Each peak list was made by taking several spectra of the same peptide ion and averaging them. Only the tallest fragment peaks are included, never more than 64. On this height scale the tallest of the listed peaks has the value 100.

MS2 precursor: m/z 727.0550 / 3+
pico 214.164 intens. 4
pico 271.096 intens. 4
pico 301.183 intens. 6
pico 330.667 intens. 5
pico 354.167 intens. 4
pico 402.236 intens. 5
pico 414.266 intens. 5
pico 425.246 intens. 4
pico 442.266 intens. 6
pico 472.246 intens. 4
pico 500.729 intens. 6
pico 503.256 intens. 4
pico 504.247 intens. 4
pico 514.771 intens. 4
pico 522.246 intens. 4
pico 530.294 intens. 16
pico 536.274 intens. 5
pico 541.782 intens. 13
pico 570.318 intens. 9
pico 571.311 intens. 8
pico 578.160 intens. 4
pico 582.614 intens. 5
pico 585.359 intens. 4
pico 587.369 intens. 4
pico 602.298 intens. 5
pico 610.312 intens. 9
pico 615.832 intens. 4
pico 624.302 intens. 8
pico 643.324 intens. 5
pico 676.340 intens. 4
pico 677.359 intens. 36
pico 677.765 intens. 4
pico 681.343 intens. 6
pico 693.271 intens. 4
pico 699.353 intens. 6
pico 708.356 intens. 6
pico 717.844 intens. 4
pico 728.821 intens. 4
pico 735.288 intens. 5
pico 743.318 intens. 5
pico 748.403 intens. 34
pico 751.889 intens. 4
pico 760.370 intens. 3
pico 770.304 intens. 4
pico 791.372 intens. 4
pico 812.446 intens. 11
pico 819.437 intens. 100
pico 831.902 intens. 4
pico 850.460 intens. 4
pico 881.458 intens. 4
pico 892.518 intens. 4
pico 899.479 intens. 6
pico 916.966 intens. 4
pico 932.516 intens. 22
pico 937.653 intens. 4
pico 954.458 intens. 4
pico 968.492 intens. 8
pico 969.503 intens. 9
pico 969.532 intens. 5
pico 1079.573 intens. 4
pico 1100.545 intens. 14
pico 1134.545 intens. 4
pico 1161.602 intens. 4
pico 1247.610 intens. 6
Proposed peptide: VGATLQEISSNFIAAFQNIR (confidence 0.99)
Modified residues: none
Chemical formula: C97H155N27O30
Calculated monoisotopic mass: 2178.1433 Da
Order not shown by the fragments: V1-L5, S10-N11, N18-R20
Interpreted peaks:
pico 214.164 intens. 4 = n/a
pico 271.096 intens. 4 = n/a
pico 301.183 intens. 6 = n/a
pico 330.667 intens. 5 = y(5)-NH3++
pico 354.167 intens. 4 = n/a
pico 402.236 intens. 5 = y(3)+
pico 414.266 intens. 5 = a(5)+
pico 425.246 intens. 4 = n/a
pico 442.266 intens. 6 = b(5)+
pico 472.246 intens. 4 = n/a
pico 500.729 intens. 6 = n/a
pico 503.256 intens. 4 = internal FQNI
pico 504.247 intens. 4 = n/a
pico 514.771 intens. 4 = n/a
pico 522.246 intens. 4 = n/a
pico 530.294 intens. 16 = y(4)+
pico 536.274 intens. 5 = n/a
pico 541.782 intens. 13 = n/a
pico 570.318 intens. 9 = b(6)+
pico 571.311 intens. 8 = n/a
pico 578.160 intens. 4 = n/a
pico 582.614 intens. 5 = n/a
pico 585.359 intens. 4 = n/a
pico 587.369 intens. 4 = n/a
pico 602.298 intens. 5 = n/a
pico 610.312 intens. 9 = n/a
pico 615.832 intens. 4 = n/a
pico 624.302 intens. 8 = n/a
pico 643.324 intens. 5 = n/a
pico 676.340 intens. 4 = n/a
pico 677.359 intens. 36 = y(5)+
pico 677.765 intens. 4 = n/a
pico 681.343 intens. 6 = b(7)-H2O+
pico 693.271 intens. 4 = n/a
pico 699.353 intens. 6 = b(7)+
pico 708.356 intens. 6 = n/a
pico 717.844 intens. 4 = n/a
pico 728.821 intens. 4 = n/a
pico 735.288 intens. 5 = n/a
pico 743.318 intens. 5 = n/a
pico 748.403 intens. 34 = y(6)+
pico 751.889 intens. 4 = n/a
pico 760.370 intens. 3 = n/a
pico 770.304 intens. 4 = n/a
pico 791.372 intens. 4 = n/a
pico 812.446 intens. 11 = b(8)+
pico 819.437 intens. 100 = y(7)+
pico 831.902 intens. 4 = n/a
pico 850.460 intens. 4 = n/a
pico 881.458 intens. 4 = b(9)-H2O+
pico 892.518 intens. 4 = n/a
pico 899.479 intens. 6 = b(9)+
pico 916.966 intens. 4 = y(16)-H2O++
pico 932.516 intens. 22 = y(8)+
pico 937.653 intens. 4 = n/a
pico 954.458 intens. 4 = n/a
pico 968.492 intens. 8 = b(10)-H2O+
pico 969.503 intens. 9 = b(10)-NH3+
pico 969.532 intens. 5 = n/a
pico 1079.573 intens. 4 = y(9)+
pico 1100.545 intens. 14 = b(11)+
pico 1134.545 intens. 4 = n/a
pico 1161.602 intens. 4 = n/a
pico 1247.610 intens. 6 = b(12)+

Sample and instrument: The origin of the sample is Zea mays. Frag. method: CID.